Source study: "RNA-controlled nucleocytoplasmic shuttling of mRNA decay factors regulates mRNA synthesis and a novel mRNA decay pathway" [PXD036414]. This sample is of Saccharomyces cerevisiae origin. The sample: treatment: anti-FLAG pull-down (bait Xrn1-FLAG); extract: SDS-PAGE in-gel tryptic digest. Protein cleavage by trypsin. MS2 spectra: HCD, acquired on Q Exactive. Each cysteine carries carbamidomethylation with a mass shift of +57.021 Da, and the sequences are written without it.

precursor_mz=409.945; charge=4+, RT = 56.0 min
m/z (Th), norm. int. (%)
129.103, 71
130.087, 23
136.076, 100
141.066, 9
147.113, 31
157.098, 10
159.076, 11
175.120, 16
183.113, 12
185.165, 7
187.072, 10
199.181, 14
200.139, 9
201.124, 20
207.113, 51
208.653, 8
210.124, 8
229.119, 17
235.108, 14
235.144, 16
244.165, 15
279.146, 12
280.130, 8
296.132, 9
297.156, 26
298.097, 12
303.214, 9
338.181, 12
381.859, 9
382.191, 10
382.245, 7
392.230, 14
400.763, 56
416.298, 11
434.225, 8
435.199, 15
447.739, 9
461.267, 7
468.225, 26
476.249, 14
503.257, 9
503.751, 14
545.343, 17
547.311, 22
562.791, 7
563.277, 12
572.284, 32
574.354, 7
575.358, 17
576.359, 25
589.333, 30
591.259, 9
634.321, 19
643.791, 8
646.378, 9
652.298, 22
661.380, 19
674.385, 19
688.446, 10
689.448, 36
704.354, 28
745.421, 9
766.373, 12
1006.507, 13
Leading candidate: AYVCHCTAEEIKR
Reliability: 0.99
Modified residues: only the fixed ones | Chemical formula: C68H109N21O22S2 | Calculated monoisotopic mass: 1635.7497 Da | Intensity explained: 37% | Cleavages seen: 10 of 12 | Source protein: Glutamine--tRNA ligase (GLN4, P13188) | Organism: Saccharomyces cerevisiae | Precursor neutral mass: 1635.751 Da | Order not shown by the fragments: A1-Y2, C6-T7
Fragment matches: imm Y = 136.08, y1 = 175.12, y3-NH3++ = 200.14, a2 = 207.11, y3++ = 208.65, b2 = 235.11, y2 = 303.21, y9+++ = 381.86, y9+++ 13C = 382.19, y3 = 416.30, y10+++ = 435.20, y11+++ = 468.23, y8++ = 503.75, y4 = 545.34, y9-H2O++ = 563.28, y9++ = 572.28, y10-NH3++ = 643.79, y10++ = 652.30, y5 = 674.39, y6 = 745.42, y8 = 1006.51